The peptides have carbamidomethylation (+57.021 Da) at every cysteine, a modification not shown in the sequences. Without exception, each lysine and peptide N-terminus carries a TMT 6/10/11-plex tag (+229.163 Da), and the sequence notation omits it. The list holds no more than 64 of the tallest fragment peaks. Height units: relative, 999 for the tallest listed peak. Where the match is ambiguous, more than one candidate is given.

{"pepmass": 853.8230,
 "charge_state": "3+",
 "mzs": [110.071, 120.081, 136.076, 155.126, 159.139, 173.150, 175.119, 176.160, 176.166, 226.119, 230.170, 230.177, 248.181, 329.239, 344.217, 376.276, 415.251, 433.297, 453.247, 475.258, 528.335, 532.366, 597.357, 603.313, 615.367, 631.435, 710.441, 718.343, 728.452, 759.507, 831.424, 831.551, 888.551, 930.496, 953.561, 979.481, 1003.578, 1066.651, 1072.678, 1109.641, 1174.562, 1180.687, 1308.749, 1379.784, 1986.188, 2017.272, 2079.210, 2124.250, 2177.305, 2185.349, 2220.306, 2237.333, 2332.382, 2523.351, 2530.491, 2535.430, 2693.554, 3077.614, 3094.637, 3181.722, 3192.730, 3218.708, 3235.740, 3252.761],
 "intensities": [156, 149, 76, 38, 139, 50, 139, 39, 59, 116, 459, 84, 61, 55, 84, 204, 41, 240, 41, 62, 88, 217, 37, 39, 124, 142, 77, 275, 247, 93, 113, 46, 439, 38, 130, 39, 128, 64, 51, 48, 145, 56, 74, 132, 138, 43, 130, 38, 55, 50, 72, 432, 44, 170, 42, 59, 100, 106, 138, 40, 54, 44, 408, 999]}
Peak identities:
376.28 → y1
433.30 → y2
532.37 → y3
631.44 → y4
831.55 → y6
1109.64 → y8
344.22 → b1
415.25 → b2
528.34 → b3
615.37 → b4
728.45 → b5
953.56 → b7
1066.65 → b8
1180.69 → b9
1308.75 → b10
1379.78 → b11
597.36 → b4-H2O
710.44 → b5-H2O
453.25 → int(PQLN)
136.08 → imm. Y
230.17 → cleaved tag
Assignment: NAISLPQLNQAAYDSLVVGK (99%)
Molecular formula: C109[13C]8H193N27[15N]2O34
Calculated mass: 2558.4474 Da
Precursor mass error: -0.1 ppm
Protein match: Cdc42 effector protein 1 (CDC42EP1, Q00587)
Organism: Homo sapiens
Neutral mass: 2558.447 Da

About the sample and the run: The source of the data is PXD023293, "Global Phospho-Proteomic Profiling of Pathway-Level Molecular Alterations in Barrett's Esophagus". organism=Homo sapiens. Experimental condition: material: esophageal biopsy; multiplexed: Barrett's esophagus, paired adjacent normal and non-Barrett's control biopsies. The protease here was trypsin. Mass spectrometer: Q Exactive HF-X. Fragments with a clear isotope pattern were recalculated as singly charged ions.